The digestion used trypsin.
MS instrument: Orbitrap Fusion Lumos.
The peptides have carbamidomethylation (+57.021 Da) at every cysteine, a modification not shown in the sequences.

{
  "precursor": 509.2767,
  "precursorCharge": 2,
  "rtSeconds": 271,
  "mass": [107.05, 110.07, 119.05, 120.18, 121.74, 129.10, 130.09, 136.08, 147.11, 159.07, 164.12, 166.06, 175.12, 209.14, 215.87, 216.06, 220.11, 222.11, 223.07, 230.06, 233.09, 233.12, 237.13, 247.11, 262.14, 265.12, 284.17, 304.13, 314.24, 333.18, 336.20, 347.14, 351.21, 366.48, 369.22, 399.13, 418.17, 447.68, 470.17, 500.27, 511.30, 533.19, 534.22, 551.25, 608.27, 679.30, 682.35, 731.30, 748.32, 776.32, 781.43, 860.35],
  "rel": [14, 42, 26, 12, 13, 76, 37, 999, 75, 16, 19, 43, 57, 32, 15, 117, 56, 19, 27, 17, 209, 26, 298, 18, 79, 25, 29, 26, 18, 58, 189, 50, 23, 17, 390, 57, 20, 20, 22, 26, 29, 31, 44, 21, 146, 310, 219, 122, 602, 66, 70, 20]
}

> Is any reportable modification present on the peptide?
No, none.

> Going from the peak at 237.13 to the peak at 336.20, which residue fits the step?
They sit 99.07 apart, and that matches valine (V) (residue mass 99.07).

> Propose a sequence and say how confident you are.
VHVPTDPPR [highly likely]

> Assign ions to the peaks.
{"110.07": "immonium H", "175.12": "y1+", "209.14": "a2+", "237.13": "b2+", "336.20": "b3+", "351.21": "y3-H2O+", "369.22": "y3+", "500.27": "p-H2O++", "682.35": "y6+"}